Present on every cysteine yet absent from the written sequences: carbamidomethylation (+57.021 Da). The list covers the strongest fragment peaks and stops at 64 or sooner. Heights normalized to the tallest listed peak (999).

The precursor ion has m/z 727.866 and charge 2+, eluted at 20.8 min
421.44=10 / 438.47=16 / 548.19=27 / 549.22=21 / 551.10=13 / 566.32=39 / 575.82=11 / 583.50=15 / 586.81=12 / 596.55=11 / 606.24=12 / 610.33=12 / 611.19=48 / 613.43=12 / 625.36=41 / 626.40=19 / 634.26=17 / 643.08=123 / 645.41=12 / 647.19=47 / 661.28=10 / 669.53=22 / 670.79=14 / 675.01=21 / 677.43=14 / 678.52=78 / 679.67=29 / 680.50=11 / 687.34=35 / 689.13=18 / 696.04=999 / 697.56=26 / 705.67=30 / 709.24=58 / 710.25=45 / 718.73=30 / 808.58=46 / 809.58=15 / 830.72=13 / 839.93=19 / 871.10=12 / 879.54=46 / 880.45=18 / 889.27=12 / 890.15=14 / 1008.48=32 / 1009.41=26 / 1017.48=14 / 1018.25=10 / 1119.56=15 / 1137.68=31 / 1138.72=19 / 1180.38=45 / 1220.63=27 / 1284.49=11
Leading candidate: VAM(+15.99)EEALEQYKK (0.99)
Modified residues: oxidation on M3; Matched intensity: 20%; Bond coverage: 7 of 11; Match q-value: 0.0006; Order not fixed by the main ion series: V1-A2, L7-E8, Q9-Y10
Assigned peaks:
421.44=10 <?> / 438.47=16 <?> / 548.19=27 <?> / 549.22=21 <?> / 551.10=13 <?> / 566.32=39 <y4> / 575.82=11 <?> / 583.50=15 <?> / 586.81=12 <?> / 596.55=11 <?> / 606.24=12 <?> / 610.33=12 <?> / 611.19=48 <?> / 613.43=12 <?> / 625.36=41 <?> / 626.40=19 <?> / 634.26=17 <?> / 643.08=123 <y10(2+)> / 645.41=12 <?> / 647.19=47 <b6> / 661.28=10 <?> / 669.53=22 <?> / 670.79=14 <?> / 675.01=21 <?> / 677.43=14 <?> / 678.52=78 <?> / 679.67=29 <?> / 680.50=11 <?> / 687.34=35 <?> / 689.13=18 <?> / 696.04=999 <?> / 697.56=26 <?> / 705.67=30 <?> / 709.24=58 <?> / 710.25=45 <?> / 718.73=30 <?> / 808.58=46 <y6> / 809.58=15 <y6 M+1> / 830.72=13 <?> / 839.93=19 <?> / 871.10=12 <?> / 879.54=46 <y7> / 880.45=18 <y7 M+1> / 889.27=12 <?> / 890.15=14 <?> / 1008.48=32 <y8> / 1009.41=26 <y8 M+1> / 1017.48=14 <?> / 1018.25=10 <?> / 1119.56=15 <?> / 1137.68=31 <y9> / 1138.72=19 <y9 M+1> / 1180.38=45 <b10> / 1220.63=27 <?> / 1284.49=11 <?>

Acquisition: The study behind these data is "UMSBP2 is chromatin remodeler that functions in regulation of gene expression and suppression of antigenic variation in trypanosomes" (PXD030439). The biological material was derived from Trypanosoma brucei. The sample: material: cell lysate; treatment: affinity pull-down with TbUMSBP2 bait; extract: high-salt eluate, SDS-PAGE gel band, tryptic digest. The digesting enzyme was trypsin. Measured on LTQ Orbitrap (CID). Expect fragment mass errors of up to 0.5 m/z.